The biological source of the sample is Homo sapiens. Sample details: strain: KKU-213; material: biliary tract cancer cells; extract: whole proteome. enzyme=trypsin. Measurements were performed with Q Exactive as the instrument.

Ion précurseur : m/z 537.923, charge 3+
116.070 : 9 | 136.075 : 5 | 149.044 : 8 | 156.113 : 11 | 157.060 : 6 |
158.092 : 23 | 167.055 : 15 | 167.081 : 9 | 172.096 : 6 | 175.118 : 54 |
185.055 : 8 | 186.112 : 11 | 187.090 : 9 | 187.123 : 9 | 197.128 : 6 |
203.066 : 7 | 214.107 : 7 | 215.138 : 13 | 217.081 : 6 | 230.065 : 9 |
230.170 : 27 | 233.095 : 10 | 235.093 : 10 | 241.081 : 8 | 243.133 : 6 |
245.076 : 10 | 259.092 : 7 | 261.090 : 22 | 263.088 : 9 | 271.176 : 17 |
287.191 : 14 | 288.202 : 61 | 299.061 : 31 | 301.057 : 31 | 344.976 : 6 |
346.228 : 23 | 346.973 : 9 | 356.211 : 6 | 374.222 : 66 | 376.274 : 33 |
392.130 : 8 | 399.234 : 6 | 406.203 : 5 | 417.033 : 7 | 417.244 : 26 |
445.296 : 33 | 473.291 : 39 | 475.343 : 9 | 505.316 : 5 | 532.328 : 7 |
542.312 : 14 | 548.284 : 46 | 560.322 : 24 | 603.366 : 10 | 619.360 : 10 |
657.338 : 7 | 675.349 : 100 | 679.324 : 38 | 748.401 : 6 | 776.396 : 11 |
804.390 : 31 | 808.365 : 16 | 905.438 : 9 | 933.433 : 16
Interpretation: [TMT6plex]-GSVSDEEMMELR (near certain, 99%)
Chemical formula: C62[13C]4H111N16[15N]O25S2 | Bond coverage: 11 of 11 | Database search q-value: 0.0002 | Protein match: Plastin-2 (LCP1, P13796) | Location: 4-15 | Organism: Homo sapiens | Order not fixed by the main ion series: none
Peak annotations: {"y1-NH3": 158.092, "y1": 175.118, "int. SD-H2O": 185.055, "int. SD": 203.066, "int. EL-CO": 215.138, "int. DE-CO": 217.081, "whole tag": 230.170, "int. EM-CO": 233.095, "int. MM-CO": 235.093, "int. EE-H2O": 241.081, "int. EL": 243.133, "int. DE": 245.076, "int. EE": 259.092, "int. EM": 261.090, "int. MM": 263.088, "y2-NH3": 271.176, "b1": 287.191, "y2": 288.202, "a2": 346.228, "b2-H2O": 356.211, "b2": 374.222, "int. EMM": 392.130, "y3-H2O": 399.234, "y3": 417.244, "a3": 445.296, "b3": 473.291, "a4": 532.328, "b4-H2O": 542.312, "y4": 548.284, "b4": 560.322, "b5-H2O": 657.338, "b5": 675.349, "y5": 679.324, "a6": 776.396, "b6": 804.390, "y6": 808.365, "a7": 905.438, "b7": 933.433}